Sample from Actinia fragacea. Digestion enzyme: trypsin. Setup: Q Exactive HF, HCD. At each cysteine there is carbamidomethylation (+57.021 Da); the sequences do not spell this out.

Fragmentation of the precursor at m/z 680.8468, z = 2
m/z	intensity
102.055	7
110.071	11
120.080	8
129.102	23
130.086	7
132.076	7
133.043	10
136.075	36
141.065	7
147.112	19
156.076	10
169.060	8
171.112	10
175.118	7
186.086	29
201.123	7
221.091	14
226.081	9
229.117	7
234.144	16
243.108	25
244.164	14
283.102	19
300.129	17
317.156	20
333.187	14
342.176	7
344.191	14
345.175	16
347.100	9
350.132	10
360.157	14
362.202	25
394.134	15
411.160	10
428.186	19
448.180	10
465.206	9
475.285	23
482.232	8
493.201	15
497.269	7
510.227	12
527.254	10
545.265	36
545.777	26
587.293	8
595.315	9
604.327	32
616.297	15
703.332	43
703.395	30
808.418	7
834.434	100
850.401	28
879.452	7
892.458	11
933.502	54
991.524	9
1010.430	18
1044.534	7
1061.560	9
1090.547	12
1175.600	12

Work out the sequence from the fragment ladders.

Neutral precursor mass: 1359.679 Da, from m/z 680.8468 at charge 2+.

y series, C-terminal end first, starting from the mass of water plus a proton (19.018):
y1 147.112: +128.094 = K
y2 234.144: +87.032 = S
y3 362.202: +128.058 = Q
y4 475.285: +113.083 = L/I
y5 604.327: +129.042 = E
y6 703.395: +99.068 = V
y7 834.434: +131.039 = M
y8 933.502: +99.068 = V
y9 1061.560: +128.058 = Q
y10 1175.600: +114.040 = N
Last y ion to MH+: 185.09 = a gap that may be A + N, or G + Q (this step gives no order)

In the b series, reading runs from the N-terminus and begins at a proton (1.007):
b2 186.086: +185.079 = a gap that may be A + N, or G + Q (this step gives no order)
b3 300.129: +114.043 = N
b4 428.186: +128.057 = Q
b5 527.254: +99.068 = V

These singly charged ions give only part of the sequence: <gap 185.079>NQVMVELQSK. L is written for L/I.

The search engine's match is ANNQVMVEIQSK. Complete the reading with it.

Gap 185.079 -> AN (185.080)
Its calculated mass is 1359.682 Da, and the precursor gives 1359.679.

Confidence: 99%
Identified fragments: 147.112 is y1 +K; 234.144 is y2 +S; 362.202 is y3 +Q; 475.285 is y4 +I; 604.327 is y5 +E; 703.395 is y6 +V; 834.434 is y7 +M; 933.502 is y8 +V; 1061.560 is y9 +Q; 1175.600 is y10 +N; 186.086 is b2 +AN; 300.129 is b3 +N; 428.186 is b4 +Q; 527.254 is b5 +V; 129.102 is y1-H2O; 130.086 is y1-NH3; 344.191 is y3-H2O; 345.175 is y3-NH3; 1044.534 is y9-NH3; 169.060 is b2-NH3; 283.102 is b3-NH3; 411.160 is b4-NH3; 510.227 is b5-NH3; 201.123 is internal-VE-CO; 229.117 is internal-VE; 243.108 is internal-NQ; 342.176 is internal-NQV; 360.157 is internal-MVE; 102.055 is Imm-E